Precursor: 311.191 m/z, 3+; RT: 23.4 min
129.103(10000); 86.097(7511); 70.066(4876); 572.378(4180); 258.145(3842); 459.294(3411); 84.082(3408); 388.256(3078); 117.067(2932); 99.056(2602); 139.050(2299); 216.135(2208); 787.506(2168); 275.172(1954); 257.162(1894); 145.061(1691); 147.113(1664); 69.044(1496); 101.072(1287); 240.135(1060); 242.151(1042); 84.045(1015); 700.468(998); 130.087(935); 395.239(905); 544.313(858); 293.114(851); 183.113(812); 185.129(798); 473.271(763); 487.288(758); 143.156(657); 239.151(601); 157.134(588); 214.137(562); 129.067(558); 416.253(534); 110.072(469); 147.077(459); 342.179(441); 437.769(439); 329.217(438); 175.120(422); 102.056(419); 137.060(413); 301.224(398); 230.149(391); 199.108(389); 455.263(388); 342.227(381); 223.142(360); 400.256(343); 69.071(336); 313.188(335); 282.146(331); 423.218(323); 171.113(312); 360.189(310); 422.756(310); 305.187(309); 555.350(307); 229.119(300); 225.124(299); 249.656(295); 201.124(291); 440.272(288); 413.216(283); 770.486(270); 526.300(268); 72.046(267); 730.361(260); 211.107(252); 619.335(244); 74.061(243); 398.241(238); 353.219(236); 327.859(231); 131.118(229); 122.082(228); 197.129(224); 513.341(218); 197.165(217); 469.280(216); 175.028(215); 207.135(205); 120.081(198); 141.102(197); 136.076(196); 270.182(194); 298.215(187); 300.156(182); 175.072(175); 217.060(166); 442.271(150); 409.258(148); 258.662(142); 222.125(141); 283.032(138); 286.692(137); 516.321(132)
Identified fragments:
y1-H2O 129.103
Imm-L/I 86.097
y5 572.378
y2-NH3 258.145
y4 459.294
Imm-K-NH3 84.082
y3 388.256
a2 117.067
int. SK 216.135
y7 787.506
y2 275.172
y2-H2O 257.162
b2 145.061
y1 147.113
Imm-Q 101.072
int. IQ 242.151
Imm-Q-NH3 84.045
y6 700.468
y1-NH3 130.087
b6 544.313
int. IA 185.129
b5 473.271
int. IA-CO 157.134
int. SSKI 416.253
int. SS-CO 147.077
b4-H2O 342.179
y8 2+ 437.769
int. SKI 329.217
y4 2+ 230.149
b5-H2O 455.263
y6-NH3 2+ 342.227
int. SKIA 400.256
int. AIQ 313.188
b4 360.189
precursor-H2O 3+ 305.187
y5-NH3 555.350
y7-NH3 770.486
b6-H2O 526.300
y1 2+ 74.061
int. IAI 298.215
int. SS 175.072
y4-NH3 442.271
y5 2+ 286.692
Sequence: GSSKIAIQK [99%]
Modified residues: none | Calculated mass: 930.5498 Da | Protein match: Dynein axonemal heavy chain 14 (DNAH14, Q0VDD8) | Organism: Homo sapiens

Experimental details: The sample was sourced from Homo sapiens. Sample details: extract: MHC class I immunoprecipitated peptides. Note that the peptides were measured with no protease digestion. Run on orbitrap.